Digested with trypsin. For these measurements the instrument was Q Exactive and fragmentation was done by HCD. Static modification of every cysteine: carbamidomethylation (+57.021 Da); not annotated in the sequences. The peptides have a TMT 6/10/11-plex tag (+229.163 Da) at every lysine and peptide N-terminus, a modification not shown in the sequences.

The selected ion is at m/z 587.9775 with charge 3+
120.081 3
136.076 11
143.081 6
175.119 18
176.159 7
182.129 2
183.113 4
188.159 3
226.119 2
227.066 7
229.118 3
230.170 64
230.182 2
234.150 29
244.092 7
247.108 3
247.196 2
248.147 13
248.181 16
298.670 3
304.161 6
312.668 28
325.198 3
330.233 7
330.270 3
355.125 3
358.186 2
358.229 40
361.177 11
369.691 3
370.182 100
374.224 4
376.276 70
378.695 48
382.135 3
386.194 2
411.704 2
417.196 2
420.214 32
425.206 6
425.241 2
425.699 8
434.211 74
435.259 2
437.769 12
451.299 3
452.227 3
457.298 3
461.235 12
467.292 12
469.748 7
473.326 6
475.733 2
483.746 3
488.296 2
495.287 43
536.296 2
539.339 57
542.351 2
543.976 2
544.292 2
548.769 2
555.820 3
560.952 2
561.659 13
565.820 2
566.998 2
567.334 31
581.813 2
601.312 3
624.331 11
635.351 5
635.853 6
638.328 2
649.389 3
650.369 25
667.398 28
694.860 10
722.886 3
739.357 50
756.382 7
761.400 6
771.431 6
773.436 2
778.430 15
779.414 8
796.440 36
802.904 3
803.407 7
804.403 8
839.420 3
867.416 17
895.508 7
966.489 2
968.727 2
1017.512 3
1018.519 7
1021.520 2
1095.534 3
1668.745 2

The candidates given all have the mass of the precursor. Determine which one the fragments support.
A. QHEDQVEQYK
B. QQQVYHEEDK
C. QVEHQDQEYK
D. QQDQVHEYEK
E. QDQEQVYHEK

Pick A, QHEDQVEQYK. How many b and y ions match? 17 for A, 2 for B, 7 for C, 3 for D and 3 for E.

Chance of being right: 0.99
Peak annotations:
* 136.076 = Y immonium
* 229.118 = int. VE
* 230.170 = tag ion
* 244.092 = int. DQ
* 248.147 = b2++
* 312.668 = b3++
* 330.233 = a1
* 358.229 = b1
* 361.177 = b4-H2O++
* 370.182 = b4++
* 376.276 = y1
* 382.135 = int. HED
* 425.206 = b5-H2O++
* 425.699 = b5-NH3++
* 434.211 = b5++
* 467.292 = a2
* 483.746 = b6++
* 495.287 = b2
* 539.339 = y2
* 624.331 = b3
* 649.389 = y3-H2O
* 650.369 = y3-NH3
* 667.398 = y3
* 739.357 = b4
* 778.430 = y4-H2O
* 779.414 = y4-NH3
* 796.440 = y4
* 839.420 = a5
* 867.416 = b5
* 895.508 = y5
* 966.489 = b6
* 1095.534 = b7